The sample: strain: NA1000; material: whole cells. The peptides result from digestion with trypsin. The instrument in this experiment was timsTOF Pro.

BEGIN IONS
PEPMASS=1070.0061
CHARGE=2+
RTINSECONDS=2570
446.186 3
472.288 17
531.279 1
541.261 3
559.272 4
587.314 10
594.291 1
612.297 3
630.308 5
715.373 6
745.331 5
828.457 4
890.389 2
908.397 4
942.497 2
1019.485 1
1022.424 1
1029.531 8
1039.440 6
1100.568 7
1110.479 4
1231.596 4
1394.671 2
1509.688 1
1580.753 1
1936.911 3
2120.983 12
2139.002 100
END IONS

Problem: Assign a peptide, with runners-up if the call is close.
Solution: TTGADLADYMASNLQDPLSR (99%)

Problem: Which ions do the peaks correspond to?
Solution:
- 472.288: y4
- 587.314: y5
- 715.373: y6
- 828.457: y7
- 942.497: y8
- 1029.531: y9
- 1100.568: y10
- 1231.596: y11
- 1394.671: y12
- 1509.688: y13
- 1936.911: y18
- 1019.485: y19++
- 446.186: b5
- 559.272: b6
- 630.308: b7
- 745.331: b8
- 908.397: b9
- 1039.440: b10
- 1110.479: b11
- 541.261: b6-H2O
- 612.297: b7-H2O
- 890.389: b9-H2O
- 531.279: a6
- 2139.002: precursor

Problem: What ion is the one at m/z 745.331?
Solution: The identity of the m/z 745.331 peak is b8: the first 8 residues (TTGADLAD), charge 1+.

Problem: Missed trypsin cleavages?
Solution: No site was missed.